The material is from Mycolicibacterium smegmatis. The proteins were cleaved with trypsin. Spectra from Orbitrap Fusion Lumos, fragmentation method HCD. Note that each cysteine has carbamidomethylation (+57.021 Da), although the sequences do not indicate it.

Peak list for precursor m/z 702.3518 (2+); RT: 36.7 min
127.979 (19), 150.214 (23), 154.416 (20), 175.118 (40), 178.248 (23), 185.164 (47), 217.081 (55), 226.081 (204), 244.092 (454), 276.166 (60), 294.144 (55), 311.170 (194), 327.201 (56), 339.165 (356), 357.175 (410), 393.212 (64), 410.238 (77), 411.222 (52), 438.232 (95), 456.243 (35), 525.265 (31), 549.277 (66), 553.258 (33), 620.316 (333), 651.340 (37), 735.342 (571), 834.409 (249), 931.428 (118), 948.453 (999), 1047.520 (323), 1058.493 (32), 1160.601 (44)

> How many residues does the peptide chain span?
12 amino acid residues.

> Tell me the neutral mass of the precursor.
Mass (neutral) 1402.689 Da, computed as (m/z − 1.00728) × 2.

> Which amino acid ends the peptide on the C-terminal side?
Arginine [R].

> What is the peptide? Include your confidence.
* ENLVNVDACITR (prob. 99%)

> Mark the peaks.
175.118 y1; 226.081 b2-H2O; 244.092 b2; 276.166 y2; 327.201 internal NLV; 339.165 b3-H2O; 357.175 b3; 438.232 b4-H2O; 456.243 b4; 549.277 y4; 553.258 b5-NH3; 620.316 y5; 651.340 b6-H2O; 735.342 y6; 834.409 y7; 931.428 y8-NH3; 948.453 y8; 1047.520 y9; 1160.601 y10